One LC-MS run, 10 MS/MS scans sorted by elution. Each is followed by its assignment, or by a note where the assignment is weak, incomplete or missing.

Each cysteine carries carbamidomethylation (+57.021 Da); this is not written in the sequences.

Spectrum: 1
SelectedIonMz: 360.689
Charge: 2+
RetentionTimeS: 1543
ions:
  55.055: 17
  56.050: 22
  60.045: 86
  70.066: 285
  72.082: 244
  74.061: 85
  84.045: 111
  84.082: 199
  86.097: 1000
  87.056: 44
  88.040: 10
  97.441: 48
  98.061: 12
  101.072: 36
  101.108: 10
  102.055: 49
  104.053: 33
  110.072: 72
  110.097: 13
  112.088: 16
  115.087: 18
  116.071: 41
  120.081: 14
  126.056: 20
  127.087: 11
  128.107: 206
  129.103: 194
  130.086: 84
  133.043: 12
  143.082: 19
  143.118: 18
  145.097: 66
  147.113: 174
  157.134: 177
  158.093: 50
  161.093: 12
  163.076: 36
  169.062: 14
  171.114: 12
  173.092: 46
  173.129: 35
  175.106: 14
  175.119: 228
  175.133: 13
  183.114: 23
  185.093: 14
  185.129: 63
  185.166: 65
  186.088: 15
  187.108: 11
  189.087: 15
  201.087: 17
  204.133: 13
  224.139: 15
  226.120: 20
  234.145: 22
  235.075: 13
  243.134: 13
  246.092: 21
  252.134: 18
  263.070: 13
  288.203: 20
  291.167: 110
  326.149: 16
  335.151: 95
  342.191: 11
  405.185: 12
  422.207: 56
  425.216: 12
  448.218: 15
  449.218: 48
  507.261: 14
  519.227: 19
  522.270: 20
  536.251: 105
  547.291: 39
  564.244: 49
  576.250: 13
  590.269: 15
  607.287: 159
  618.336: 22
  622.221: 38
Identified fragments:
147.113  y1 +K
234.145  y2 +S
291.167  y3 +G
422.207  y4 +M
536.251  y5 +N
607.287  y6 +A
185.129  b2 +LA
129.103  y1-18
130.086  y1-17
405.185  y4-17
519.227  y5-17
157.134  a2
60.045  immonium S
84.082  immonium K-17
86.097  immonium L/I
87.056  immonium N
101.108  immonium K
104.053  immonium M
Rank 1: LANMGSK, very high, 99%
Modifications: none
Organism: Mus musculus
Measured neutral mass: 719.363 Da
Residues the ladder does not order: none

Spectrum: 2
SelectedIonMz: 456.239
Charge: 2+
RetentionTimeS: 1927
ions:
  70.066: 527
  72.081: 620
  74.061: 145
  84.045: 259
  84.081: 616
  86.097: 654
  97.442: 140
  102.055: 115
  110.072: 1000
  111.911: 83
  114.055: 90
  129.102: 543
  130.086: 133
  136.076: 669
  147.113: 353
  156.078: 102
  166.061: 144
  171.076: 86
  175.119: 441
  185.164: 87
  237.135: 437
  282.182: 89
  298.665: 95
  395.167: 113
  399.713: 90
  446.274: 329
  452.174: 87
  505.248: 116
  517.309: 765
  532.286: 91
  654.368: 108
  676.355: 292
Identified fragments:
175.119  y1 +R
446.274  y4 +GTL
517.309  y5 +A
654.368  y6 +H
399.713  y8^2 +GS
114.055  b1 +[Acetyl]-A
171.076  b2 +G
395.167  b4 +SH
74.061  immonium T
86.097  immonium L/I
110.072  immonium H
Rank 1: [Acetyl]-AGSHAGTLR, very high, 99%
Modifications: acetylation on the N-terminus
Organism: Mus musculus
Measured neutral mass: 910.463 Da
Residues the ladder does not order: G6-L8

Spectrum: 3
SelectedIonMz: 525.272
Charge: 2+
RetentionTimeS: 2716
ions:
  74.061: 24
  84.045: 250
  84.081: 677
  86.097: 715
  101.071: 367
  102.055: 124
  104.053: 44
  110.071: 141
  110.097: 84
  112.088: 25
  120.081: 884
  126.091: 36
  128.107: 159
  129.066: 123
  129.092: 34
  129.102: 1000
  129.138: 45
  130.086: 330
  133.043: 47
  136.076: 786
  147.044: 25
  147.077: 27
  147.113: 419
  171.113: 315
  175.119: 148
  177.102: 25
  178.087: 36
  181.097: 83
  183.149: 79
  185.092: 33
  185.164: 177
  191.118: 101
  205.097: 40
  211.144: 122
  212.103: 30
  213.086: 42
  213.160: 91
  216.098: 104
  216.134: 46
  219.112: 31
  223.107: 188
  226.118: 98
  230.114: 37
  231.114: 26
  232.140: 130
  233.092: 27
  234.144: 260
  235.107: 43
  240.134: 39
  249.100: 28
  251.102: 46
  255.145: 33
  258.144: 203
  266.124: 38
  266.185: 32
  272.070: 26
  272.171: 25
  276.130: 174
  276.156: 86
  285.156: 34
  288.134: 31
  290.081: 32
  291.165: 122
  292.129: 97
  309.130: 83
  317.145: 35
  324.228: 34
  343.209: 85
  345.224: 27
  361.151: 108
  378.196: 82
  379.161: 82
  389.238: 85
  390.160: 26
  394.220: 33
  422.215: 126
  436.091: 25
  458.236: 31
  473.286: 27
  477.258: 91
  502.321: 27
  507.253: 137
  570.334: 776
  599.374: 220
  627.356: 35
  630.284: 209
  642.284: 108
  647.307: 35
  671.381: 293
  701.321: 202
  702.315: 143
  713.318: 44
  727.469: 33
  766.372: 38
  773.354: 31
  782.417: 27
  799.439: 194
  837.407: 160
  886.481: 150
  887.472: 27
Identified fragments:
175.119  y1 +R
232.140  y2 +G
345.224  y3 +I
473.286  y4 +Q
570.334  y5 +P
671.381  y6 +T
799.439  y7 +Q
886.481  y8 +S
251.102  b2 +YS
379.161  b3 +Q
782.417  y7-17
233.092  b2-18
361.151  b3-18
223.107  a2
317.145  int SQT
74.061  immonium T
84.045  immonium Q-17
86.097  immonium L/I
101.071  immonium Q
112.088  immonium R-17
136.076  immonium Y
Rank 1: YSQTPQIGR, very high, 99%
Modifications: none
Organism: Mus musculus
Measured neutral mass: 1048.529 Da
Residues the ladder does not order: none

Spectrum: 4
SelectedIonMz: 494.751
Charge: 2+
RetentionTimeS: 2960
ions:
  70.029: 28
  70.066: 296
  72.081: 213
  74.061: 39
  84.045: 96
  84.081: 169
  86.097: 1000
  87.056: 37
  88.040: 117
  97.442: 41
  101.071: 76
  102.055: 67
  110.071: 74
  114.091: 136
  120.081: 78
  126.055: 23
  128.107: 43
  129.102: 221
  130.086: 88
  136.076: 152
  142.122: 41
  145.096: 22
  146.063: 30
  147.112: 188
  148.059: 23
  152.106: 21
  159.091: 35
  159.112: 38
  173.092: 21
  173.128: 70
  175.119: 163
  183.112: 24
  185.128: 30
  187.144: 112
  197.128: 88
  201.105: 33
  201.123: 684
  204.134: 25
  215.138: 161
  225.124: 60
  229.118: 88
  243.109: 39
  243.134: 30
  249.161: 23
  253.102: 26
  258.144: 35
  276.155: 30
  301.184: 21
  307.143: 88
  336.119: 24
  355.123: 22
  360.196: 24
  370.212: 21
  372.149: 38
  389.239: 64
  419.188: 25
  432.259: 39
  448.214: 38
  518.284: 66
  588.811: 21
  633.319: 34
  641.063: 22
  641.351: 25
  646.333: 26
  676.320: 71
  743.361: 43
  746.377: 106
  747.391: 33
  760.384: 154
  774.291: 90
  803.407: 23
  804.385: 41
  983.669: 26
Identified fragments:
147.112  y1 +K
276.155  y2 +E
389.239  y3 +I
518.284  y4 +E
646.333  y5 +Q
760.384  y6 +N
229.118  b2 +DL
129.102  y1-18
130.086  y1-17
258.144  y2-18
743.361  y6-17
88.040  a1
201.123  a2
215.138  int EI-28
225.124  int EI-18
243.109  int NQ
243.134  int EI
372.149  int NQE
84.045  immonium E-18
84.081  immonium K-17
86.097  immonium L/I
87.056  immonium N
101.071  immonium Q
102.055  immonium E
Rank 1: DLNQEIEK, high, 95%
Modifications: none
Organism: Mus musculus
Measured neutral mass: 987.487 Da
Residues the ladder does not order: D1-L2

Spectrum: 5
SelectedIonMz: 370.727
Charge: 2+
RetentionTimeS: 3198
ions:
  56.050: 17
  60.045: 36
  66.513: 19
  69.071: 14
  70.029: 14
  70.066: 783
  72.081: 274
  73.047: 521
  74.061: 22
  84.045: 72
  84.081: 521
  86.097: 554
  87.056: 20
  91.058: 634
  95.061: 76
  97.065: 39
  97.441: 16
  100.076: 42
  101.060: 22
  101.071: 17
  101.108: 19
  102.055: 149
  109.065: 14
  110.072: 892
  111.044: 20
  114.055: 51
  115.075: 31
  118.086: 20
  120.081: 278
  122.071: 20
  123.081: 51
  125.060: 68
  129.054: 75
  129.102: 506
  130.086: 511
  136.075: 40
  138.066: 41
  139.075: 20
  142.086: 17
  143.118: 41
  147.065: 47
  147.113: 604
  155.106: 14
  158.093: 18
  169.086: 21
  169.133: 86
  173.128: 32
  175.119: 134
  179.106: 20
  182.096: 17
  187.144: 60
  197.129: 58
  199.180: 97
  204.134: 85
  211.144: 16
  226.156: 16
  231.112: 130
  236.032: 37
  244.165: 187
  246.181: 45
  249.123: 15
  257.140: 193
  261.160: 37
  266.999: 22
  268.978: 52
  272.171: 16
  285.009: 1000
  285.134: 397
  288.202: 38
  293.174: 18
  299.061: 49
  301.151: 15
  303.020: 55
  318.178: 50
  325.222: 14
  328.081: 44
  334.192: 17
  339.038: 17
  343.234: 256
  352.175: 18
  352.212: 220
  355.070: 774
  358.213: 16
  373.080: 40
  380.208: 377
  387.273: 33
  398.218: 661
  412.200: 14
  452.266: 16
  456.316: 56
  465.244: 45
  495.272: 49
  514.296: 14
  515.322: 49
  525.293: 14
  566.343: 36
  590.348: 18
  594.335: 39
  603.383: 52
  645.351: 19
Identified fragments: -
Rank 1: no reliable match
Measured neutral mass: 739.439 Da

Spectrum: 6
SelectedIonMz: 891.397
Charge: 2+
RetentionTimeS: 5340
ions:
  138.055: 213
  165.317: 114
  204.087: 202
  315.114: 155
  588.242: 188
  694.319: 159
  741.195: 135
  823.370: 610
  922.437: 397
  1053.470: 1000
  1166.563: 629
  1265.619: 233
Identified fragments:
694.319  y6
823.370  y7 +E
922.437  y8 +V
1053.470  y9 +M
1166.563  y10 +I
1265.619  y11 +V
315.114  b3 +CPG
Rank 1: CPGSDVIMVENANYGR, high, 90%
Modifications: only the fixed ones
Organism: Mus musculus
Measured neutral mass: 1780.779 Da
Residues the ladder does not order: C1-G3, S4-D5, N11-R16

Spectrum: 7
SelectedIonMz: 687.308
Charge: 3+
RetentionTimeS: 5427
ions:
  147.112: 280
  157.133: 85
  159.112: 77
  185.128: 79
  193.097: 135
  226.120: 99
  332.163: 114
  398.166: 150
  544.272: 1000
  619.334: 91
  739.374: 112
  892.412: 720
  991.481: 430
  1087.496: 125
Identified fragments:
147.112  y1 +K
544.272  y5
892.412  y8 +GYQ
991.481  y9 +V
185.128  b2 +AL
332.163  b3 +M[Oxidation]
157.133  a2
226.120  int QP
398.166  int PQGD
Rank 1: ALM[Oxidation]MESGTTMVGYQPQGDK, moderate, 70% or ALMM[Oxidation]ESGTTMVGYQPQGDK, very low, 10% or ALMMESGTTM[Oxidation]VGYQPQGDK, very low, 10%
Organism: Mus musculus
Measured neutral mass: 2058.902 Da

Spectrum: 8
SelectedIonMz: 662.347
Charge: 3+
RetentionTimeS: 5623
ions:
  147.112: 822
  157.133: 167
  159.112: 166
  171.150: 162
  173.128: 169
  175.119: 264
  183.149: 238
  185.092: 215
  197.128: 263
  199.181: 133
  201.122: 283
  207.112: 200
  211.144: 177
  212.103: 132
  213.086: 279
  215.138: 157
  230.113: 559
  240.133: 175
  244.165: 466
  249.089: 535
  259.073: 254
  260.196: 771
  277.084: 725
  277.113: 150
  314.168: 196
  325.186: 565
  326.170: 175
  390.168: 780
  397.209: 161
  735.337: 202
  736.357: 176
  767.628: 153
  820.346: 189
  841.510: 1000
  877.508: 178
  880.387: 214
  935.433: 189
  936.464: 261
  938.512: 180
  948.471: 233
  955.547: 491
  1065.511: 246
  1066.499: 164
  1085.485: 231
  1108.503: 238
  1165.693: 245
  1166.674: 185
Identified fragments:
147.112  y1 +K
260.196  y2 +I
841.510  y7
955.547  y8 +N
1165.693  y10 +PL
277.084  b2 +M[Oxidation]E
390.168  b3 +I
213.086  b2-64
259.073  b2-18
326.170  b3-64
397.209  b4-64
249.089  a2
183.149  int PL-28
211.144  int PL
212.103  int NP
314.168  int EIA
325.186  int PLN
Rank 1: M[Oxidation]EIATEEPLNPIKQDIK, high, 90%
Modifications: oxidation on M1
Organism: Mus musculus
Measured neutral mass: 1984.019 Da
Residues the ladder does not order: M1-E2, A4-E7, P8-L9, P11-D15

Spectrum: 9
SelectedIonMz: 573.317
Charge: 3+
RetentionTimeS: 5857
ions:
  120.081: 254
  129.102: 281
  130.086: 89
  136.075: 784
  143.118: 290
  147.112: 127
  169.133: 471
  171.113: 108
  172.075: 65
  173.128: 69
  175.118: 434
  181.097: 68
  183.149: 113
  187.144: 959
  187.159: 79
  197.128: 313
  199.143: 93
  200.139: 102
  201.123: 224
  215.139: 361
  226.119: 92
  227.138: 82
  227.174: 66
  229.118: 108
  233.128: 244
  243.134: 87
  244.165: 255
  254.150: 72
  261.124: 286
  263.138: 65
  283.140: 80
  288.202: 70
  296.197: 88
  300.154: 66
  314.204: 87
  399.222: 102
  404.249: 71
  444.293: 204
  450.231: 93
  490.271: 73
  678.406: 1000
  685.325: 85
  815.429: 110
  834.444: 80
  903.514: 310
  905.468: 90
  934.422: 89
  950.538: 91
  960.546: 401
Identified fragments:
175.118  y1 +R
288.202  y2 +L
444.293  y4 +GV
678.406  y6 +PH
903.514  y8 +PQ
960.546  y9 +G
261.124  b2 +YP
815.429  b8
233.128  a2
254.150  int PVG
283.140  int GPQ
300.154  int GIE
399.222  int VGIE
136.075  immonium Y
Rank 1: YPVGIEVGPQPHGVLR, high, 90%
Modifications: none
Organism: Mus musculus
Measured neutral mass: 1716.929 Da
Residues the ladder does not order: Y1-P2, V3-V7, P9-Q10, P11-H12, G13-V14

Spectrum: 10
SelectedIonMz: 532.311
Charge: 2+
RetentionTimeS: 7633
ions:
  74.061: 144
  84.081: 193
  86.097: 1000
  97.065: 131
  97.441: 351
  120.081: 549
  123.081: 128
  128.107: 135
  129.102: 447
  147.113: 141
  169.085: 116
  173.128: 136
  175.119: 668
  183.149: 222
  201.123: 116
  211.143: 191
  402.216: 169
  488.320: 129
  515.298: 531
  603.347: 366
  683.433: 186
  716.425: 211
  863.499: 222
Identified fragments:
175.119  y1 +R
488.320  y4 +TVL
603.347  y5 +D
716.425  y6 +I
863.499  y7 +F
201.123  b2 +VT
173.128  a2
74.061  immonium T
86.097  immonium L/I
120.081  immonium F
Rank 1: VTFIDTVLR, high, 95%
Modifications: none
Organism: Mus musculus
Measured neutral mass: 1062.607 Da
Residues the ladder does not order: V1-T2, T6-L8

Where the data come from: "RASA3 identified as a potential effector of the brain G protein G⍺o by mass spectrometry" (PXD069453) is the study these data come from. Source organism: Mus musculus. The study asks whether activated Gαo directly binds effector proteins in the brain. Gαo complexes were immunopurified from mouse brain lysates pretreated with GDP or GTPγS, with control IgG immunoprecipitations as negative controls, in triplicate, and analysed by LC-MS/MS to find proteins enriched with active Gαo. Proteolysis: trypsin. Instrument | Q Exactive Plus.